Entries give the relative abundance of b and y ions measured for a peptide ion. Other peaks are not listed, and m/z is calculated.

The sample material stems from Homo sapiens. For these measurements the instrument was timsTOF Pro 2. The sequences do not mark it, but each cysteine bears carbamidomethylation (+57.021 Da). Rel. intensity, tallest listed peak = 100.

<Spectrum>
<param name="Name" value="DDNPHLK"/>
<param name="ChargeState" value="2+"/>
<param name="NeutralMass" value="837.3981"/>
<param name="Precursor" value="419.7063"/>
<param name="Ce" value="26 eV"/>
<mz_values>494.309 397.256 608.352 579.216 231.061 345.104 723.378 260.197 442.157 692.300</mz_values>
<intensity_values>100 42 25 24 21 16 14 13 3 3</intensity_values>
<assignment>"y4" "y3" "y5" "b5" "b2" "b3" "y6" "y2" "b4" "b6"</assignment>
</Spectrum>

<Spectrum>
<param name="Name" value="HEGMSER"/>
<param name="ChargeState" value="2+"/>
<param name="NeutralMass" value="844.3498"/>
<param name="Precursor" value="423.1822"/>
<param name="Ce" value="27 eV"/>
<mz_values>579.255 708.298 267.109 522.234 391.194 455.171 671.245 324.130 542.203</mz_values>
<intensity_values>100 67 59 45 38 34 28 25 24</intensity_values>
<assignment>"y5" "y6" "b2" "y4" "y3" "b4" "b6" "b3" "b5"</assignment>
</Spectrum>

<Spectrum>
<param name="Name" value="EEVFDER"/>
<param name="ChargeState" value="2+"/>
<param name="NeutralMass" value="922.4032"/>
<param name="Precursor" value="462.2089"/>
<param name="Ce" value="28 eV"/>
<mz_values>566.257 665.325 419.188 304.162 794.368 259.092</mz_values>
<intensity_values>100 59 46 35 32 8</intensity_values>
<assignment>"y4" "y5" "y3" "y2" "y6" "b2"</assignment>
</Spectrum>

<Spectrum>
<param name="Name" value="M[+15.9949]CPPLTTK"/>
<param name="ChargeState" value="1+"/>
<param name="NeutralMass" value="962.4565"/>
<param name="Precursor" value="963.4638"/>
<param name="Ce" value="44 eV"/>
<mz_values>716.311 248.160 462.292 615.263 817.358 502.179 349.208</mz_values>
<intensity_values>100 86 79 76 47 44 36</intensity_values>
<assignment>"b6" "y2" "y4" "b5" "b7" "b4" "y3"</assignment>
</Spectrum>

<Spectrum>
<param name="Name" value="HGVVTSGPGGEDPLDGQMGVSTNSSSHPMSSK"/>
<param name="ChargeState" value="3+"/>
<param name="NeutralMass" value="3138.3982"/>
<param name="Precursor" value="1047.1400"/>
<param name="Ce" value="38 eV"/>
<mz_values>595.775 802.371 1162.516 703.322 549.270 638.326 393.224 768.843 1093.491 792.400 1251.547 861.383 294.156 1249.548</mz_values>
<intensity_values>100 75 68 62 58 54 46 38 37 34 30 17 15 14</intensity_values>
<assignment>"b13++" "b17++" "y11" "y14++" "y5" "b7" "b4" "y15++" "b12" "b9" "y25++" "y17++" "b3" "y12"</assignment>
</Spectrum>

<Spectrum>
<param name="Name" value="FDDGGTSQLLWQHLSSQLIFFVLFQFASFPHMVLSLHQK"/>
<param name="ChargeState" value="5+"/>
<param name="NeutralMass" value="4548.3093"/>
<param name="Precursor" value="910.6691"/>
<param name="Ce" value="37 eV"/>
<mz_values>412.230 612.346 595.329 1065.072 712.379 668.863 1007.487 1138.606 950.945 1189.651 958.996 747.898 821.432 1137.563 1015.538 843.400 1064.029 1211.097</mz_values>
<intensity_values>100 100 92 70 57 53 53 51 49 47 45 43 28 26 23 21 21 21</intensity_values>
<assignment>"y3" "y5" "y10++" "y18++" "y12++" "y11++" "b18++" "y19++" "b17++" "y10" "y16++" "y13++" "y14++" "b20++" "y17++" "b15++" "b19++" "b21++"</assignment>
</Spectrum>

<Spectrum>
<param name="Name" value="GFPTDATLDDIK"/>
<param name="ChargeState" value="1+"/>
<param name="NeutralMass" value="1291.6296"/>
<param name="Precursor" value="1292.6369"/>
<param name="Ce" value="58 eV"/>
<mz_values>603.335 1033.447 375.224 1088.547 775.420 490.251 589.262 690.309 803.393 890.447 403.198 518.225 1146.531 918.420 704.383</mz_values>
<intensity_values>100 50 49 48 41 27 24 23 23 23 22 21 15 12 11</intensity_values>
<assignment>"y5" "b10" "y3" "y10" "y7" "y4" "b6" "b7" "b8" "y8" "b4" "b5" "b11" "b9" "y6"</assignment>
</Spectrum>